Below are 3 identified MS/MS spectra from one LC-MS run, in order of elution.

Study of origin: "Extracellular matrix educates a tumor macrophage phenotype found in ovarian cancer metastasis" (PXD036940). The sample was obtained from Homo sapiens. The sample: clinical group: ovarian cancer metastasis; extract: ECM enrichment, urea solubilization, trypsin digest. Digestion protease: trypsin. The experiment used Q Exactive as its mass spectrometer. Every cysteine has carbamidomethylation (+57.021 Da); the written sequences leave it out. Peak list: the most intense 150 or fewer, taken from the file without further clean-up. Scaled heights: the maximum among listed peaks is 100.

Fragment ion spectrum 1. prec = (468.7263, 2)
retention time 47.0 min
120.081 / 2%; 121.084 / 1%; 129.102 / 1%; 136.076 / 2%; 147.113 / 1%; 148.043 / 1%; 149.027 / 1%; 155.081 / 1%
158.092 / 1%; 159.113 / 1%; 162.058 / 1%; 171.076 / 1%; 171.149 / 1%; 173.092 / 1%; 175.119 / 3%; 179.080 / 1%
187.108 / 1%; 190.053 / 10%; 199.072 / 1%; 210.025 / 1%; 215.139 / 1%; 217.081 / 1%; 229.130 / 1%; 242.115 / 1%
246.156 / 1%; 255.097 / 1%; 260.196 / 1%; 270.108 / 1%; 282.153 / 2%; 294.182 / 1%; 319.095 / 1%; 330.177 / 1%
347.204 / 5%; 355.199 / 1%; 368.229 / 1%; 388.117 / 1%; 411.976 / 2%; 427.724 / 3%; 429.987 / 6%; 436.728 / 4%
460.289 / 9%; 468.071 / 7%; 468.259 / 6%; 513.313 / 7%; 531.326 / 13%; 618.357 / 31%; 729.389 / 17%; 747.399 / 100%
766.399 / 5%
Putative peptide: [+42.0106]-M[+15.9949]ESALTAR [secure, 99%]
Error: -0.2 ppm
Intensity explained: 83%
Protein match: Unconventional myosin-Ic (MYO1C, O00159)
Residues: 36-43
Order not shown by the fragments: none
Peak annotations:
* 155.081 = internal TA-H2O
* 158.092 = y1-NH3+
* 162.058 = a1+
* 173.092 = internal TA
* 175.119 = y1+
* 190.053 = b1+
* 199.072 = internal ES-H2O
* 215.139 = internal LT
* 217.081 = internal ES
* 229.130 = y2-NH3+
* 246.156 = y2+
* 255.097 = b2-CH4SO+
* 319.095 = b2+
* 330.177 = y3-NH3+
* 347.204 = y3+
* 388.117 = b3-H2O+
* 436.728 = precursor-CH4SO++
* 460.289 = y4+
* 513.313 = y5-H2O+
* 531.326 = y5+
* 618.357 = y6+
* 729.389 = y7-H2O+
* 747.399 = y7+

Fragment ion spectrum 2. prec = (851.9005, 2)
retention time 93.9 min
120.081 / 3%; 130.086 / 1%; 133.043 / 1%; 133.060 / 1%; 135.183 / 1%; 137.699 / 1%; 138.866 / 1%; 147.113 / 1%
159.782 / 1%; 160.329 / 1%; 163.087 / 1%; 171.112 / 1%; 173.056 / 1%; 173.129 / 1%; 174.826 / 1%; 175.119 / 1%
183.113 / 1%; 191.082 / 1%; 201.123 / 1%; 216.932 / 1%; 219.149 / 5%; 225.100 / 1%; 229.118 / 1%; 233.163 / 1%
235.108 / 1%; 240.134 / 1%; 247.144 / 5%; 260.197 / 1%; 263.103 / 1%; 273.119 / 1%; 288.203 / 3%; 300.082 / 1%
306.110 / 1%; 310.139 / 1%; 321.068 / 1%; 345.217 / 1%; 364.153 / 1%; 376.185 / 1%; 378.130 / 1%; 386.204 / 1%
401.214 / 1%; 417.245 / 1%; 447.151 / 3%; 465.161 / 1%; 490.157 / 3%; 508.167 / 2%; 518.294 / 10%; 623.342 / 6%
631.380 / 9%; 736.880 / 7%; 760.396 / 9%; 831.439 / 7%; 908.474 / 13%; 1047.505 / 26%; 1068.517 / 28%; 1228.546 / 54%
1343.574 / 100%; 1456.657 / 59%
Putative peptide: VFLDCCNYITELR [secure, 99%]
Error: +0.6 ppm
Intensity explained: 75%
Protein match: Complement C3 (C3, P01024)
Residues: 723-735
Order not shown by the fragments: V1-F2, C6-Y8
Peak annotations:
* 120.081 = Imm-F
* 133.043 = Imm-C(cam)
* 175.119 = y1+
* 201.123 = internal LD-CO
* 219.149 = a2+
* 229.118 = internal LD
* 247.144 = b2+
* 288.203 = y2+
* 321.068 = internal CC
* 376.185 = internal FLD
* 417.245 = y3+
* 518.294 = y4+
* 631.380 = y5+
* 1068.517 = y8+
* 1228.546 = y9+
* 1343.574 = y10+
* 1456.657 = y11+

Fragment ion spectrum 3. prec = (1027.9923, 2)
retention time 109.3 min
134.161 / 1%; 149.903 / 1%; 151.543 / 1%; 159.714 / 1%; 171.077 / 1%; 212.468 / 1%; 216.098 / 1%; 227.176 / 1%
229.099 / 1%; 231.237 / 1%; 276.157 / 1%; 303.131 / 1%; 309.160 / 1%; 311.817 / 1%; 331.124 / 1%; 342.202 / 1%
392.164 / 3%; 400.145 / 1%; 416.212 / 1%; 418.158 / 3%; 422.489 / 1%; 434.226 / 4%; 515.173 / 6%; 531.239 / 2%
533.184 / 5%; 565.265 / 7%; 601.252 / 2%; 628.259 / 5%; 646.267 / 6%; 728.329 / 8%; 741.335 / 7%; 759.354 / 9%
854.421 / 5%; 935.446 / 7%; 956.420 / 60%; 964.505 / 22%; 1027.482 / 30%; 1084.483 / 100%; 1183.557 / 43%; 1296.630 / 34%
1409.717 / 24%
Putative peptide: DSNTDILLVGAPMYMGTEK [secure, 99%]
Error: +0.0 ppm
Intensity explained: 84%
Protein match: Integrin alpha-1 (ITGA1, P56199)
Residues: 502-520
Order not shown by the fragments: D1-T4, G10-A11, P12-M13, G16-T17, E18-K19
Peak annotations:
* 216.098 = internal NT
* 227.176 = internal IL
* 229.099 = internal PM
* 276.157 = y2+
* 303.131 = internal SNT
* 331.124 = internal NTD
* 342.202 = internal DIL
* 392.164 = internal PMY
* 400.145 = b4-H2O+
* 416.212 = y4-H2O+
* 418.158 = b4+
* 434.226 = y4+
* 515.173 = b5-H2O+
* 533.184 = b5+
* 565.265 = y5+
* 628.259 = b6-H2O+
* 646.267 = b6+
* 728.329 = y6+
* 741.335 = b7-H2O+
* 759.354 = b7+
* 854.421 = b8-H2O+
* 956.420 = y8+
* 1084.483 = y10+
* 1183.557 = y11+
* 1296.630 = y12+
* 1409.717 = y13+